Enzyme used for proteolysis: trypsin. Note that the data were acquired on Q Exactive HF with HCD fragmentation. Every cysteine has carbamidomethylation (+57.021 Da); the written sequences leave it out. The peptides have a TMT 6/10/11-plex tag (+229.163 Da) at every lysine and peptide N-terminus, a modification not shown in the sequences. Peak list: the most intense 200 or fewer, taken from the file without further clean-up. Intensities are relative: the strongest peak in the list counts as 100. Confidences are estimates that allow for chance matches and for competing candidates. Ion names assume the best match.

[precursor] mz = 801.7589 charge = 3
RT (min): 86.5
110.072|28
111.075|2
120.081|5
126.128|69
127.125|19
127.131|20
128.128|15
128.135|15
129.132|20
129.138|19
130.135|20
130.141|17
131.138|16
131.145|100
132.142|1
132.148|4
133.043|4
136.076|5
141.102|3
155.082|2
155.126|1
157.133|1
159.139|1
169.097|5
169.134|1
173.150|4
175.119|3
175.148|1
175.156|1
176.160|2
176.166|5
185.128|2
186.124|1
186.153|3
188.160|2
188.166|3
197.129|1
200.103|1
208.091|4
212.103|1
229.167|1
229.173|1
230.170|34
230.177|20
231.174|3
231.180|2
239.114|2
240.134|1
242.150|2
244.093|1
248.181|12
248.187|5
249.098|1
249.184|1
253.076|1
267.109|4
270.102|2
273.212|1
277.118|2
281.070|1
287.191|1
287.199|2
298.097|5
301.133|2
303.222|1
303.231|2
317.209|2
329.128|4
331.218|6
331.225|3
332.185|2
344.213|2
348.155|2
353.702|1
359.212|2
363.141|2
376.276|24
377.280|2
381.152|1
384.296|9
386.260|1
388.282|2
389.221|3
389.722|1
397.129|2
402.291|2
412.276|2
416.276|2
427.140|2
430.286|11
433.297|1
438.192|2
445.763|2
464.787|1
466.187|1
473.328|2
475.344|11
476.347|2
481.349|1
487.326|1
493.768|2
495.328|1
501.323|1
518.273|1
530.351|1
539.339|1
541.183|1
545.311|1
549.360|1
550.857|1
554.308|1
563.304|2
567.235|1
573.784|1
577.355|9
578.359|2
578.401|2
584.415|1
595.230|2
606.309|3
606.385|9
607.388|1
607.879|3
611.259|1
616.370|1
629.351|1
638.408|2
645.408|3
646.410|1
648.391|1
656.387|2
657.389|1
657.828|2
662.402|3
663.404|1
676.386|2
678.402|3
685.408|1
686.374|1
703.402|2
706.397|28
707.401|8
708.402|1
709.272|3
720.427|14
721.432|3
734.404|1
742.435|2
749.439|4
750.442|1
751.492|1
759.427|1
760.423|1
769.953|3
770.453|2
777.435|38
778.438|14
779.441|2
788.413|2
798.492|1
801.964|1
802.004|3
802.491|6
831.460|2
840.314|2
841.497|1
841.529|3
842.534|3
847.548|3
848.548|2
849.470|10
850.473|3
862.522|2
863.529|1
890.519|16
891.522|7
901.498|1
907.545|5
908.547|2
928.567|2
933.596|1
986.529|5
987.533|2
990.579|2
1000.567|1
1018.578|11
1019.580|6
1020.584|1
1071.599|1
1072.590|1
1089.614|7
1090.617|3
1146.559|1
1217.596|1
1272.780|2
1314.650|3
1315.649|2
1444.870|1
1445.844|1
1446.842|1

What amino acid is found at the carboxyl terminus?
Lysine [K].

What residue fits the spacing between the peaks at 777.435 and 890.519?
Taking the difference yields 113.084, in agreement with leucine or isoleucine (L/I), residue mass 113.084.

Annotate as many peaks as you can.
110.072 → imm(H)
111.075 → imm(H) 13C
120.081 → imm(F)
126.128 → reporter
127.125 → reporter
127.131 → reporter
128.128 → reporter
128.135 → reporter
129.132 → reporter
129.138 → reporter
130.135 → reporter
130.141 → reporter
131.138 → reporter
131.145 → reporter
132.142 → reporter 13C
132.148 → reporter 13C
133.043 → imm(C(cam))
141.102 → internal-AP-28
157.133 → internal-AL-28
169.097 → internal-AP
185.128 → internal-AL
200.103 → internal-QA
230.170 → tag ion
231.174 → tag ion 13C
239.114 → internal-HE-28
240.134 → internal-APA
242.150 → internal-LQ
244.093 → internal-EN
249.098 → internal-HE-18
267.109 → internal-HE
270.102 → internal-CH-28
277.118 → internal-FE
298.097 → internal-CH
303.222 → a1
329.128 → internal-PAC
331.218 → b1
348.155 → internal-FEA
363.141 → internal-HEN-18
376.276 → y1
377.280 → y1 13C
381.152 → internal-HEN
402.291 → a2
412.276 → b2-18
427.140 → internal-CHE
430.286 → b2
466.187 → internal-PACH
475.344 → y2
476.347 → y2 13C
493.768 → y6^2+
541.183 → internal-CHEN
549.360 → a3
573.784 → y7^2+
577.355 → b3
578.359 → b3 13C
595.230 → internal-PACHE
606.385 → y3
607.388 → y3 13C
657.828 → y9^2+
678.402 → a4
703.402 → y4-17
706.397 → b4
707.401 → b4 13C
708.402 → b4 13C2
709.272 → internal-PACHEN
720.427 → y4
721.432 → y4 13C
749.439 → a5
750.442 → a5 13C
759.427 → b5-18
760.423 → b5-18 13C
777.435 → b5
778.438 → b5 13C
779.441 → b5 13C2
831.460 → y5-18
849.470 → y5
850.473 → y5 13C
862.522 → a6
863.529 → a6 13C
890.519 → b6
891.522 → b6 13C
986.529 → y6
987.533 → y6 13C
990.579 → a7
1000.567 → b7-18
1018.578 → b7
1019.580 → b7 13C
1020.584 → b7 13C2
1071.599 → b8-18
1089.614 → b8
1090.617 → b8 13C
1146.559 → y7
1217.596 → y8
1314.650 → y9
1315.649 → y9 13C

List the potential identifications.
TVFEALQAPACHENMVK - 0.99

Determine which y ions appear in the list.
y1, y2, y3, y4, y5, y6, y7, y8 and y9.

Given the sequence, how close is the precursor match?
m/z calculated: 801.7570. Resulting error: +2.4 ppm.

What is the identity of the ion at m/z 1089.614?
The peak at m/z 1089.614 is assigned to b8, which represents the first 8 residues (TVFEALQA), charge 1+.

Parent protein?
AP-2 complex subunit alpha-1 (AP2A1, O95782), residues 482 to 498.